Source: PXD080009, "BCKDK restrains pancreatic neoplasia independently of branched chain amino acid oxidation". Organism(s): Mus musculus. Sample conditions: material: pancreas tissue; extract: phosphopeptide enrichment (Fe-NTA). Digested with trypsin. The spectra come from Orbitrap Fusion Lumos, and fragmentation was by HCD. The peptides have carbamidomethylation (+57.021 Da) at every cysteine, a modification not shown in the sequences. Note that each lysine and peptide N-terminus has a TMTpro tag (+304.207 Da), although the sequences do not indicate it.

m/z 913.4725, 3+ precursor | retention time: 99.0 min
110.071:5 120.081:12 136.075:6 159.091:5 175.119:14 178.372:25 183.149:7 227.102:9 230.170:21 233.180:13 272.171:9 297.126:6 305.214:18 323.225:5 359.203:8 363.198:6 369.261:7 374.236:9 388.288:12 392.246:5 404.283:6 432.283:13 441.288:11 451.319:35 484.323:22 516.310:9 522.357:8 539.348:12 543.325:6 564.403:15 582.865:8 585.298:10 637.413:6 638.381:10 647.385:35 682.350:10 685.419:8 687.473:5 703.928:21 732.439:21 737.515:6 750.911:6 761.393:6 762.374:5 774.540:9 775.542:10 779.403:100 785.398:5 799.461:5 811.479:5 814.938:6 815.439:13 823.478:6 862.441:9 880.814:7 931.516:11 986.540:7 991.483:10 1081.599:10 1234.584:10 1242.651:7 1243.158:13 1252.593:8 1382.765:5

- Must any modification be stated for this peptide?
  Yes: phosphorylation on T12.

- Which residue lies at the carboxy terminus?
  It is arginine (R).

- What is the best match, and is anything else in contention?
  * KGSPVSEIGWET(+79.97)PPPESPR (0.99)

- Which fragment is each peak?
  779.403 = y7, 647.385 = b7++, 732.439 = b9++, 703.928 = b8++, 305.214 = cleaved tag, 175.119 = y1, 432.283 = b3-H2O++, 539.348 = b5++, 931.516 = b12-H3PO4++, 441.288 = b3++, 585.298 = y5, 1234.584 = y11-H3PO4, 638.381 = b7-H2O++, 682.350 = y6, 991.483 = y9-H3PO4, 862.441 = y8-H3PO4, 272.171 = y2, 227.102 = internal PE, 359.203 = y3, 582.865 = b6++, 369.261 = b1++, 880.814 = precursor-H3PO4+++, 761.393 = y7-H2O, 737.515 = b1, 159.091 = imm. W, 762.374 = y7-NH3

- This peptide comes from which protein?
  Beta-1-syntrophin (Sntb1, Q99L88), residues 202 to 220.

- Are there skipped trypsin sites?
  n = 1; after K1.